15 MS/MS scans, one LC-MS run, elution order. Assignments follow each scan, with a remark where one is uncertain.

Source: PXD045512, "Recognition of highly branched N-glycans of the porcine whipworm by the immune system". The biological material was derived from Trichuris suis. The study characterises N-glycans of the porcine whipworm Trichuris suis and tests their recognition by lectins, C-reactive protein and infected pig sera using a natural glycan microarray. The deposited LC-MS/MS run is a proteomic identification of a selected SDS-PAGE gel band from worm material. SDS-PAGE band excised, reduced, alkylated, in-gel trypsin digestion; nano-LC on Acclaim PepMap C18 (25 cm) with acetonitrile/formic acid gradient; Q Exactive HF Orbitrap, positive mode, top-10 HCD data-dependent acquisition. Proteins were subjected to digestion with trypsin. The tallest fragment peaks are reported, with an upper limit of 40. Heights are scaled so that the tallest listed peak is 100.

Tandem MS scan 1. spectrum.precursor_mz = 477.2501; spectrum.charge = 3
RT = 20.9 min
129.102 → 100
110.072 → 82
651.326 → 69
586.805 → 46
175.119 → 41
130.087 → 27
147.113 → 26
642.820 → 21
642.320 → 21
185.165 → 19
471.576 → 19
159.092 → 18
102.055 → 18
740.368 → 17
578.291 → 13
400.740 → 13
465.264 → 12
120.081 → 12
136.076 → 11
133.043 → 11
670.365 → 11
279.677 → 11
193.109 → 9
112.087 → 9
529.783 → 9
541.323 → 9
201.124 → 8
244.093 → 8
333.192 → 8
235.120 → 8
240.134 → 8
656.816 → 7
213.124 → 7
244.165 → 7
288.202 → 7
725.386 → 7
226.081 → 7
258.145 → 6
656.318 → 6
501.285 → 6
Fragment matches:
102.055  Imm-E
112.087  Imm-R-NH3
175.119  y1
226.081  int. EN-H2O
240.134  b2-H2O
244.093  int. EN
258.145  b2
279.677  y4 2+
400.740  y6 2+
465.264  y7 2+
471.576  precursor-NH3 3+
529.783  y8 2+
541.323  y4-NH3
578.291  y9-NH3 2+
586.805  y9 2+
642.320  y10-H2O 2+
642.820  y10-H2O 2+ M+1
651.326  y10 2+
670.365  y5-NH3
Best match: KENEELENLRR (high)

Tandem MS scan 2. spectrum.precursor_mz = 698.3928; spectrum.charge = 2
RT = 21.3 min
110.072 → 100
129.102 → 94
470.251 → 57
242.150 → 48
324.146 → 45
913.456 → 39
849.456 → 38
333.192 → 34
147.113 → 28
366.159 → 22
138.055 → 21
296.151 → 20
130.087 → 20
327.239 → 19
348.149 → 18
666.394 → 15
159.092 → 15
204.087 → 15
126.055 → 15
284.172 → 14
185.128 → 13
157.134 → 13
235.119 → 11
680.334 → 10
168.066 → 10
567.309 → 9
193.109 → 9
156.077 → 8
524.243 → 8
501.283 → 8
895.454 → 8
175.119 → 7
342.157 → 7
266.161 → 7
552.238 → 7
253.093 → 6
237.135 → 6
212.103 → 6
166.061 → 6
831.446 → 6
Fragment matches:
110.072  Imm-H
129.102  y1-H2O
130.087  y1-NH3
147.113  y1
157.134  a2
185.128  b2
242.150  b3
266.161  y2-H2O
284.172  y2
666.394  precursor-CH4SO 2+
849.456  y8-CH4SO
895.454  y8-H2O
913.456  y8
Best match: ALGLKPTNAM(ox)VHK (fairly high)

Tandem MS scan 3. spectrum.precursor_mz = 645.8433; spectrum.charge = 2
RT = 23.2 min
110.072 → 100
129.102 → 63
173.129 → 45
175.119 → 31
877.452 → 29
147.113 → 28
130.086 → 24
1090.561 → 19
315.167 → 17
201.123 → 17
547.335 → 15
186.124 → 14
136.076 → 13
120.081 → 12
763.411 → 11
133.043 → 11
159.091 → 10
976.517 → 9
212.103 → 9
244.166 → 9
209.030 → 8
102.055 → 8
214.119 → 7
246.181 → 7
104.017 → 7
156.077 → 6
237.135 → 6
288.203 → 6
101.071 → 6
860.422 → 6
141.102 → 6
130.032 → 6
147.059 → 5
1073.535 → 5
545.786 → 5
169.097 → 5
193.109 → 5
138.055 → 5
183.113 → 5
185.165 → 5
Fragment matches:
102.055  Imm-E
120.081  Imm-F
173.129  a2
175.119  y1
183.113  b2-H2O
201.123  b2
315.167  b3
545.786  y9 2+
547.335  y4
763.411  y6
860.422  y7-NH3
877.452  y7
976.517  y8
1073.535  y9-NH3
1090.561  y9
Best match: TVNVNSEPFKR (high)

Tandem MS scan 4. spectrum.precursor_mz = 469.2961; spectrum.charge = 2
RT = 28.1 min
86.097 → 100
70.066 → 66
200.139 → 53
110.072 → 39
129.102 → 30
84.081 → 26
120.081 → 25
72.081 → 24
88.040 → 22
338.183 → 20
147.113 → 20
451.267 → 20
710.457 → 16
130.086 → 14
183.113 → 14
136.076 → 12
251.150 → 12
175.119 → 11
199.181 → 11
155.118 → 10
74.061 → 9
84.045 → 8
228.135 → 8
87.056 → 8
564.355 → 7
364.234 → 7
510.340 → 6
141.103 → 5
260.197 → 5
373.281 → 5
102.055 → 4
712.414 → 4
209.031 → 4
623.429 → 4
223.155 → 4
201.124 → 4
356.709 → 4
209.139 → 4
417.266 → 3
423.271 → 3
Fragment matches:
84.081  Imm-K-NH3
86.097  Imm-L/I
87.056  a1
110.072  Imm-H
129.102  y1-H2O
130.086  y1-NH3
147.113  y1
183.113  int. LS-H2O
200.139  a2
201.124  int. LS
223.155  int. LH-CO
228.135  b2
251.150  int. LH
260.197  y2
338.183  int. SLH
364.234  int. LHL
373.281  y3
451.267  int. LSLH
510.340  y4
623.429  y5
710.457  y6
Best match: NLSLHLIK (high)

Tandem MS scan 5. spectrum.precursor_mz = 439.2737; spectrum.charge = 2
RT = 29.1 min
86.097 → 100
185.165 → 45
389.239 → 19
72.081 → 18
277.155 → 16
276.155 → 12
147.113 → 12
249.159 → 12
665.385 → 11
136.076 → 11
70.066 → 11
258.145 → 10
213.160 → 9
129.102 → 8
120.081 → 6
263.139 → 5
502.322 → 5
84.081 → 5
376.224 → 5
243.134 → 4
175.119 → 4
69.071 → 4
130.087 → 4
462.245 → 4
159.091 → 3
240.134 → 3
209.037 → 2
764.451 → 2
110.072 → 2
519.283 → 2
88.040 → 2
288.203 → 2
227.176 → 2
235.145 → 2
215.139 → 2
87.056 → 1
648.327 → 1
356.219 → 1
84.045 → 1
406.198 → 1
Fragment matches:
72.081  Imm-V
84.045  Imm-E-H2O
84.081  Imm-K-NH3
86.097  Imm-L/I
129.102  y1-H2O
130.087  y1-NH3
136.076  Imm-Y
147.113  y1
185.165  a2
213.160  b2
215.139  int. LE-CO
227.176  int. IL
235.145  int. VY-CO
243.134  int. LE
249.159  int. YI-CO
258.145  y2-H2O
263.139  int. VY
276.155  y2
277.155  int. YI
356.219  int. ILE
376.224  b3
389.239  y3
502.322  y4
519.283  int. YILE
665.385  y5
764.451  y6
Best match: IVYILEK (low); LVYLIEK (low)

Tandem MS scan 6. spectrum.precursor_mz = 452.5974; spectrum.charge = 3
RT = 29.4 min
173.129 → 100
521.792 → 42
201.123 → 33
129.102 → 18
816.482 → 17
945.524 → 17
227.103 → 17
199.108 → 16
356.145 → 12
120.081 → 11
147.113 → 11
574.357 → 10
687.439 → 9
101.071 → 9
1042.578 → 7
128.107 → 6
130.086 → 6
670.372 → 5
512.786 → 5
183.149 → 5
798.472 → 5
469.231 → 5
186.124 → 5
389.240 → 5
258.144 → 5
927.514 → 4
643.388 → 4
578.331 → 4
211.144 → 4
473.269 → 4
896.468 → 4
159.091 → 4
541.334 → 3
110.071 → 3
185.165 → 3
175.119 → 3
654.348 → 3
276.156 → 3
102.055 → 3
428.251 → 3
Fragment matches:
102.055  Imm-E
129.102  y1-H2O
130.086  y1-NH3
147.113  y1
173.129  a2
183.149  int. LP-CO
186.124  int. GK
199.108  int. PE-CO
201.123  b2
211.144  int. LP
227.103  int. PE
258.144  y2-H2O
276.156  y2
356.145  int. PEE
389.240  y3
428.251  int. ELGK
469.231  int. LPEE
473.269  y8 2+
512.786  y9-H2O 2+
521.792  y9 2+
574.357  y5
578.331  y10 2+
654.348  int. PEELGK
687.439  y6
798.472  y7-H2O
816.482  y7
927.514  y8-H2O
945.524  y8
1042.578  y9
Best match: TVLPEELGKLEK (high)

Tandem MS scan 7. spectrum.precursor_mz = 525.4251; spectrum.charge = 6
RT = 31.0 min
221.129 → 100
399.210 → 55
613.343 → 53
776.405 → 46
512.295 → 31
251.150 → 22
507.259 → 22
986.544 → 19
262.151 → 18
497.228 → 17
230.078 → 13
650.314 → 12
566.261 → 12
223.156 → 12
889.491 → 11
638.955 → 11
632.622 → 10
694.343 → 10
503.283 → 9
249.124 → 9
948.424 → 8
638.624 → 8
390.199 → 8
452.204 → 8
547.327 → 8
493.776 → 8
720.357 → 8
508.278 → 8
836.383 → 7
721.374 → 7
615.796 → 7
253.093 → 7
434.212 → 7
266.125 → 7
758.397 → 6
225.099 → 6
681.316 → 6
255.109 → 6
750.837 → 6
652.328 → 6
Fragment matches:
221.129  a2
223.156  int. LH-CO
225.099  int. SH
230.078  int. DN
249.124  b2
251.150  int. LH
253.093  int. HD
262.151  y2
266.125  int. HQ
399.210  y3
493.776  y8 2+
512.295  y4
613.343  y5
681.316  b13-H2O 2+
720.357  y12 2+
758.397  y6-H2O
776.405  y6
889.491  y7
986.544  y8
Best match: TFGDGALHQSHIDVMVHDNSPLYTIHSR (fairly high)

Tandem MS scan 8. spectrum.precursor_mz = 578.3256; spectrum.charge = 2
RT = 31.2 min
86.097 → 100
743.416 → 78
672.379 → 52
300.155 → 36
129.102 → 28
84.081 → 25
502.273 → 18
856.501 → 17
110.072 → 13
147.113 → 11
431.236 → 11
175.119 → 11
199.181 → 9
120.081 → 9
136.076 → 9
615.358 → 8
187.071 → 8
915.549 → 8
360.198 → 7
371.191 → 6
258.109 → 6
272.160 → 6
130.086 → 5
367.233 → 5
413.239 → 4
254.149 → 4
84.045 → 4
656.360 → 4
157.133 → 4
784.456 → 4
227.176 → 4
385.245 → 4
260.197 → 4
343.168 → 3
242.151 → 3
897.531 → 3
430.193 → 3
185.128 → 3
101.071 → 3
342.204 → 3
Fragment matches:
84.045  Imm-Q-NH3
86.097  Imm-L/I
101.071  Imm-Q
157.133  int. IA-CO
175.119  y1
185.128  int. IA
187.071  b2
199.181  int. LI-CO
227.176  int. LI
242.151  int. IAG
272.160  a3
300.155  b3
342.204  int. DLI
360.198  y3
385.245  a4
413.239  b4
431.236  y4
502.273  y5
615.358  y6
672.379  y7
743.416  y8
856.501  y9
Best match: ADLIAGLAAGQR (high)

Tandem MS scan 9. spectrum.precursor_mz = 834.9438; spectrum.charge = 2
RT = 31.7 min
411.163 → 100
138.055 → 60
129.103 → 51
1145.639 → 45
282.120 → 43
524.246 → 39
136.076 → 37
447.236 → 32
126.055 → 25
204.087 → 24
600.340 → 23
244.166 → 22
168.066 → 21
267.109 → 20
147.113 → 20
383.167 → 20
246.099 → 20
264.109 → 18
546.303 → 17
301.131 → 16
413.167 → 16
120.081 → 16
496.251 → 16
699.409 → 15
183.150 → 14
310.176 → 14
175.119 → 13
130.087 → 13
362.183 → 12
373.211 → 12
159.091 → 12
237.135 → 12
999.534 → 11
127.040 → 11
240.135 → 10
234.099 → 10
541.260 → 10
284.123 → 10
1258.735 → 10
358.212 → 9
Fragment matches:
120.081  Imm-F
129.103  y1-H2O
130.087  y1-NH3
136.076  Imm-Y
147.113  y1
237.135  int. VH
264.109  b3-H2O
267.109  int. HE
282.120  b3
301.131  int. HY
310.176  y2
358.212  int. PIF
383.167  a4
411.163  b4
447.236  y3
496.251  a5
524.246  b5
546.303  y4
600.340  int. PIFLE
699.409  int. PIFLEV
1145.639  y9
Best match: GSHELPIFLEVHYK (high)

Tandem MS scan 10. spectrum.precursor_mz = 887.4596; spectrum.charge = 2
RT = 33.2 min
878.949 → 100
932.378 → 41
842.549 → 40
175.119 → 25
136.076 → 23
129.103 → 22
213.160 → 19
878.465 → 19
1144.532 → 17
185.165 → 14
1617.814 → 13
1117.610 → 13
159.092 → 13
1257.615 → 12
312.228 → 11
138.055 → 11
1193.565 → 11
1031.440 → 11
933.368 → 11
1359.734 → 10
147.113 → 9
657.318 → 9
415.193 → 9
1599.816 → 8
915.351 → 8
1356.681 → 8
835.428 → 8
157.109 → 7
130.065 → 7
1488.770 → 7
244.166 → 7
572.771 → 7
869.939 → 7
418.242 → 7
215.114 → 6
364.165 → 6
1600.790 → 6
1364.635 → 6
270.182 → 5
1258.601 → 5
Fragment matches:
157.109  y1-H2O
175.119  y1
185.165  int. VL-CO
213.160  int. VL
215.114  y2-NH3
415.193  b3
418.242  y4
572.771  b9 2+
657.318  b5
842.549  y8
878.465  precursor-H2O 2+
878.949  precursor-NH3 2+
915.351  b7-NH3
932.378  b7
1031.440  b8
1117.610  y10
1144.532  b9
1257.615  b10
1356.681  b11
1359.734  y12
1488.770  y13
1599.816  b14
1600.790  y14-NH3
1617.814  y14
Best match: REELEC(cam)DVLLVSVGR (high)

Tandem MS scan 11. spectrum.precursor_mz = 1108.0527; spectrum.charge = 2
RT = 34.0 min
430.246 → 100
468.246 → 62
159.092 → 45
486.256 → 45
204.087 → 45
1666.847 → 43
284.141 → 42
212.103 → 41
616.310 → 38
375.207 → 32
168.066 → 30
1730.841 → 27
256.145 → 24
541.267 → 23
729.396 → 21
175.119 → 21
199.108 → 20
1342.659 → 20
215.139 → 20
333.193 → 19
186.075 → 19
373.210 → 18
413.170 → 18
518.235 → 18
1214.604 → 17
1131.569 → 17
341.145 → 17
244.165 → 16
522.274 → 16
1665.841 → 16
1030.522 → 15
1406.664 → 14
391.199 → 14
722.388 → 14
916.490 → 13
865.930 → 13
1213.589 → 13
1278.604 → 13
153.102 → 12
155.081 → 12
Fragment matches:
159.092  Imm-W
215.139  a2
333.193  y2
430.246  y3
468.246  b4-H2O
486.256  b4
616.310  y5
729.396  y6
1665.841  y14-CH4SO
Best match: ELKDPNIQM(ox)TNWLGEPWK (fairly high)

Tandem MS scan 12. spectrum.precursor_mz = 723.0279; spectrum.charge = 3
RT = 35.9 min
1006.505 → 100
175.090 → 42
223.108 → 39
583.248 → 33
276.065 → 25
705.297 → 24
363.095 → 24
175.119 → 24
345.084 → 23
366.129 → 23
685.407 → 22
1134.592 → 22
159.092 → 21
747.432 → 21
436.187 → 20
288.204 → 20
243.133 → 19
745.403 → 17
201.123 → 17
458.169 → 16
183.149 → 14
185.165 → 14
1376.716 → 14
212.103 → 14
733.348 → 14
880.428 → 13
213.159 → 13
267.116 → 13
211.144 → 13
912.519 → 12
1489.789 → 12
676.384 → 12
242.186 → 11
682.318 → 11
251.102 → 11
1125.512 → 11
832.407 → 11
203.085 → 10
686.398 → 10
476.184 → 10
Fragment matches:
175.090  a2
203.085  b2
345.084  int. C(cam)DS-H2O
363.095  int. C(cam)DS
436.187  y3
583.248  y4
682.318  y5
745.403  y12 2+
1006.505  y8
1134.592  y9
1376.716  y11
1489.789  y12
Best match: AMC(cam)DSIIELKPNLVFC(cam)EK (fairly high)

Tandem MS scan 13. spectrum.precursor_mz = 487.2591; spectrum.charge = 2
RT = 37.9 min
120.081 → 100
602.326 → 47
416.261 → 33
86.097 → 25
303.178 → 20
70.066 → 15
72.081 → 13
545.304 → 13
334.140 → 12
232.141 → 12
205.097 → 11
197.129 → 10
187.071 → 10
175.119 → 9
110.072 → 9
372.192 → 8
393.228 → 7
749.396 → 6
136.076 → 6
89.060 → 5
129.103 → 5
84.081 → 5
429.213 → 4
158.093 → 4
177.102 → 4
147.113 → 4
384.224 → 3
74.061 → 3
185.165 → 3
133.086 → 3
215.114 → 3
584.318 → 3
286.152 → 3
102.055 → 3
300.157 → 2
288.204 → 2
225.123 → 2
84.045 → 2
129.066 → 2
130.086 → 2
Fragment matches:
84.045  a1
86.097  Imm-L/I
102.055  Imm-E
120.081  Imm-F
129.066  int. AG
158.093  y1-NH3
175.119  y1
177.102  int. FG-CO
187.071  int. GE
197.129  a2
205.097  int. FG
215.114  y2-NH3
225.123  b2
232.141  y2
286.152  y3-NH3
300.157  int. GEL
303.178  y3
334.140  int. FGE
372.192  b3
416.261  y4
429.213  b4
545.304  y5
584.318  y6-H2O
602.326  y6
749.396  y7
Best match: (pyro)-QIFGELAGR (high)

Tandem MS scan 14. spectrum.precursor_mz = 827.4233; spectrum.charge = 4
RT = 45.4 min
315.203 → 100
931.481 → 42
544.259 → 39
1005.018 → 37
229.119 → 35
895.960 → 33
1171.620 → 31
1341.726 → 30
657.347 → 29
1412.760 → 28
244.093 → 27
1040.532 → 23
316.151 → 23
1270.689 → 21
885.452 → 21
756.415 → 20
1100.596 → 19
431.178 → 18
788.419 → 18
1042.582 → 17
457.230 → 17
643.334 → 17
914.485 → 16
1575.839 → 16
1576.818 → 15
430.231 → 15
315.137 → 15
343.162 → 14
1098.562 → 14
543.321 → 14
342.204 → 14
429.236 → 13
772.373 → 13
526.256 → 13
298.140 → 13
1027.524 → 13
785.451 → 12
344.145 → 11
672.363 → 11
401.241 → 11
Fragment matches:
229.119  int. DI
244.093  int. NE
298.140  b3-H2O
315.203  y3
316.151  b3
342.204  int. IDI
343.162  int. EVN
344.145  int. DID
401.241  a4
429.236  b4
430.231  y4
431.178  int. SDID
457.230  int. DIDI
526.256  b5-H2O
543.321  y5
544.259  b5
657.347  b6
672.363  y6
756.415  b7
785.451  y7
788.419  y14 2+
885.452  b8
895.960  y16 2+
914.485  y8
931.481  y17 2+
1005.018  y18 2+
1040.532  y19 2+
1042.582  y9
1098.562  b10
1171.620  y10
1270.689  y11
1341.726  y12
1412.760  y13
1575.839  y14
Best match: LSDIDIVEVNEAFASQYAAVEKELELDPAK (high)

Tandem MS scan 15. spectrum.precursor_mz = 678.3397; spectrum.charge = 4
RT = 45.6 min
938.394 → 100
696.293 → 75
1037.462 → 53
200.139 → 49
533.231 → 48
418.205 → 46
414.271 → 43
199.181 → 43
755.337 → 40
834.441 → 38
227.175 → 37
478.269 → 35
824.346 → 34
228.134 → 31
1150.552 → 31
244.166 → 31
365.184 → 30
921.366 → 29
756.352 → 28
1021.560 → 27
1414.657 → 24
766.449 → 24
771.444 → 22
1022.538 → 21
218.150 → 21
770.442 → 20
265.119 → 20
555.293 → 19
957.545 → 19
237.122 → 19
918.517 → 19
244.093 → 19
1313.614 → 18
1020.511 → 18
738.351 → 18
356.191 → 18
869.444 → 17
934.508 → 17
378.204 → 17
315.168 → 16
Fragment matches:
199.181  int. LL-CO
200.139  a2
227.175  int. LL
228.134  b2
237.122  int. TY-CO
244.093  int. NE
265.119  int. TY
315.168  int. LNS
356.191  b3
378.204  int. ITY
418.205  y3
533.231  y4
555.293  b5
696.293  y5
738.351  b8-H2O
756.352  b8
824.346  y6
869.444  b9
921.366  y7-NH3
938.394  y7
1037.462  y8
1150.552  y9
1313.614  y10
1414.657  y11
Best match: NIQQAGGSLLNSITYLVNQYDNER (high)